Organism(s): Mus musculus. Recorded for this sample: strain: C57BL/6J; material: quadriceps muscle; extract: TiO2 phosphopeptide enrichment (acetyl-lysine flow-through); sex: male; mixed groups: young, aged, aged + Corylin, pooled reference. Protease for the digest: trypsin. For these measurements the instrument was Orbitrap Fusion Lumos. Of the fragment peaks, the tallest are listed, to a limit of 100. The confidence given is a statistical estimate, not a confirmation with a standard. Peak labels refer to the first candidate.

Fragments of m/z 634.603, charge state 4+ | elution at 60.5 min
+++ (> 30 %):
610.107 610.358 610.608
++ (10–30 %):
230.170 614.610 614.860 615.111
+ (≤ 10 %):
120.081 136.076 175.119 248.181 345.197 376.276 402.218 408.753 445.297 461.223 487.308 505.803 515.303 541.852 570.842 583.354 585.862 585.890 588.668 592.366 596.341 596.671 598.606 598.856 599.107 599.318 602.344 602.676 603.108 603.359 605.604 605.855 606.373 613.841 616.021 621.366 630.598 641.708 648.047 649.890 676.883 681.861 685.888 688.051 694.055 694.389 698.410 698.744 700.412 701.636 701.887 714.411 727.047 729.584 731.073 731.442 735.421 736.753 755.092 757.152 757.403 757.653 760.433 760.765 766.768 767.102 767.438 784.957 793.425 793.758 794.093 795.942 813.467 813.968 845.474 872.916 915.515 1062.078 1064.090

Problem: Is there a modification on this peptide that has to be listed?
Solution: Yep: a TMT 6/10/11-plex tag on the N-terminus, a TMT 6/10/11-plex tag on K6, phosphorylation on S14 and a TMT 6/10/11-plex tag on K15.

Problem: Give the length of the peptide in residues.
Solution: Peptide length = 15 residues.

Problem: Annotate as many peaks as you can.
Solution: 120.081 is imm F, 136.076 is imm Y, 230.170 is tag ion, 345.197 is b1, 376.276 is y1, 402.218 is b2, 445.297 is y2-H3PO4, 487.308 is a3, 505.803 is y6-H3PO4++, 515.303 is b3, 541.852 is b6++, 592.366 is y3-H3PO4, 606.373 is b7++, 610.107 is parent-H3PO4++++, 610.358 is parent-H3PO4++++ 13C, 610.608 is parent-H3PO4++++ 13C2, 613.841 is y8-H3PO4++, 616.021 is b12+++, 649.890 is b8++, 714.411 is b9++, 731.073 is y14+++, 795.942 is b10++, 845.474 is b11++

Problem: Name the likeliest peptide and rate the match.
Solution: {"[TMT6plex]-DGLPLK[TMT6plex]ESEYVRFS[Phospho]K[TMT6plex]": "confident"}

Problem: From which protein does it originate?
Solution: Titin (Ttn, A2ASS6), residues 29389 to 29403.

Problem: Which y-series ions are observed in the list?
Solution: y1 and y14.